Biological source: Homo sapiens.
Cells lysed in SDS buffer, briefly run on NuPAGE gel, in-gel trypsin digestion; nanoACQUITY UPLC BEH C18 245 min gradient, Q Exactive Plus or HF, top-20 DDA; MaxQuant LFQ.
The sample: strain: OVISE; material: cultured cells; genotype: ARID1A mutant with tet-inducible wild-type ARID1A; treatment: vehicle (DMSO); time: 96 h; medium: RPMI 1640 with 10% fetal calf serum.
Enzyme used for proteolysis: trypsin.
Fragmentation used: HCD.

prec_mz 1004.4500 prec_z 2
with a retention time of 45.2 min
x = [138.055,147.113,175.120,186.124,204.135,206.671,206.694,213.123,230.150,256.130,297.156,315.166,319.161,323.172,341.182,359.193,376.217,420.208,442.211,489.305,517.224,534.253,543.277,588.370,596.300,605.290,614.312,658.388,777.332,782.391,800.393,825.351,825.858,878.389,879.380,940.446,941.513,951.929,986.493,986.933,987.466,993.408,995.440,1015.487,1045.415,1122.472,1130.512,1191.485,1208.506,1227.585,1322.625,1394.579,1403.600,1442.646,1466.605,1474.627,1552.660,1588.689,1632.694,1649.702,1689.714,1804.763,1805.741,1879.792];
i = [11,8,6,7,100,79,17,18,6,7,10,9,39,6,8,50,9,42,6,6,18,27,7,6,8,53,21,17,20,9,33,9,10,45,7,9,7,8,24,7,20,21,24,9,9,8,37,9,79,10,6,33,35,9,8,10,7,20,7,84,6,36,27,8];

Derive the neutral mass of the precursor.
The expression (m/z − 1.00728) × 2 evaluates to 2006.885 Da.

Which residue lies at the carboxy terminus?
Lysine, written K.

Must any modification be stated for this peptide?
Yes. Modification entry: deamidation on N17.

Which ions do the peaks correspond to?
147.11: y1
204.14: y2
319.16: y3
420.21: y4
534.25: y5
605.29: y6
777.33: y8
878.39: y9
993.41: y10
1208.51: y12
1394.58: y13
1552.66: y15
1649.70: y16
825.35: y16^2+
1879.79: y18
230.15: b2
359.19: b3
543.28: b5
614.31: b6
800.39: b7
1015.49: b9
1130.51: b10
1403.60: b13
1474.63: b14
1588.69: b15
1689.71: b16
1804.76: b17
186.12: y2-H2O
517.22: y5-NH3
1191.49: y12-NH3
1632.69: y16-NH3
213.12: b2-NH3
341.18: b3-H2O
596.30: b6-H2O
782.39: b7-H2O
995.44: parent-H2O^2+
256.13: int PSA
442.21: int PSAW
825.86: y16^2+ M+1

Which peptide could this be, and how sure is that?
KTEPSAWSQDTGDANTN(deam)GK
Reliability: 99%
Alternative assignments: none close

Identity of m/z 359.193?
m/z 359.193 is identified as b3, representing the first 3 residues (KTE), charge 1+.